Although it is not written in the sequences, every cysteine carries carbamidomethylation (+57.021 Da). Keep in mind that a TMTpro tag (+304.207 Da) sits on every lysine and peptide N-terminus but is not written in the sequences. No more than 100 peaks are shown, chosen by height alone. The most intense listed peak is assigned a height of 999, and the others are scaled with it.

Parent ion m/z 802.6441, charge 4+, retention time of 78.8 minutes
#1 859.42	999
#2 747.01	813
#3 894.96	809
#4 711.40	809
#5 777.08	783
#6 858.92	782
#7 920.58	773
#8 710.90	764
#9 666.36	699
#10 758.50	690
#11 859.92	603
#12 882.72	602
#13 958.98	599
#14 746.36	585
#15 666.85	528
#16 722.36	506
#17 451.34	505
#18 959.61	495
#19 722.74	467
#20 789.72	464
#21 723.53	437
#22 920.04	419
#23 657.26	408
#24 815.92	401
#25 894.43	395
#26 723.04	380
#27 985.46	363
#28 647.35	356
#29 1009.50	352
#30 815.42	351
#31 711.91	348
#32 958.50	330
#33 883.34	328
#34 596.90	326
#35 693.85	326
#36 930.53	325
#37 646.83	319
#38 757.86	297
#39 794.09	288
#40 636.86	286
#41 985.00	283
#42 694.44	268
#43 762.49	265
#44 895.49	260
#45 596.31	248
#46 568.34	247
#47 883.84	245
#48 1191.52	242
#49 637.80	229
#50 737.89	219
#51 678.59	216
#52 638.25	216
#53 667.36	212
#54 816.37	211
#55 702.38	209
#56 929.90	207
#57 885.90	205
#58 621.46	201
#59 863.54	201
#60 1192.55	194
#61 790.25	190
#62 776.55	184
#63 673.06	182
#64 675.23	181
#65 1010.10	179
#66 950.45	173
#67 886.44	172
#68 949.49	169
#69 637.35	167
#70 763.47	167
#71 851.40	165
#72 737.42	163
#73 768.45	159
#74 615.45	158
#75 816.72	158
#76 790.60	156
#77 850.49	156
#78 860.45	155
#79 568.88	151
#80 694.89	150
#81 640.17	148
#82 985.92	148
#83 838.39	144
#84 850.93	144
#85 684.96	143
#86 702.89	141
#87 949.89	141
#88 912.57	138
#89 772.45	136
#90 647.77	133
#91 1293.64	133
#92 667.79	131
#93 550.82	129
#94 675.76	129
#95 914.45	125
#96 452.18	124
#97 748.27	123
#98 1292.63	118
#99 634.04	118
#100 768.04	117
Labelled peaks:
ion	m/z
y1 +K	451.34
y3 +GL	621.46
y4 +G	678.59
y13^2	757.86
y14^2 +D	815.42
y15^2 +S	859.42
y16^2 +A	894.43
y16^3	596.90
y17^2 +A	929.90
y18^2 +G	958.50
b2 +FY	615.45
b3 +F	762.49
b8	1191.52
b9 +T	1292.63
b15^2	883.34
b17-18^2	959.61
b3 M+1	763.47
b8 M+1	1192.55
Top hit: FYFGEGDATGAASDAGNGDGDHLGGLK - 0.99
Precursor error: +2.2 ppm
Bonds covered: 13 of 26
Organism: Streptomyces formicae
Residues the ladder does not order: F1-Y2, G4-A8, G16-L23, G25-L26

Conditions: Sample: Streptomyces formicae. Biomass from SFM agar (5 days, cellophane) lysed in SDS, chloroform/methanol precipitation, trypsin digestion in SDC, TMT16plex labelling, pooled, high-pH reversed-phase fractionation, LC-MS/MS on Orbitrap Eclipse. The sample: material: whole-cell biomass; medium: SFM agar; time: 5 days growth. Proteolysis was carried out with trypsin. Spectra were acquired by CID fragmentation; the instrument was Orbitrap Eclipse. The fragment scans are low resolution (about ±0.5 m/z).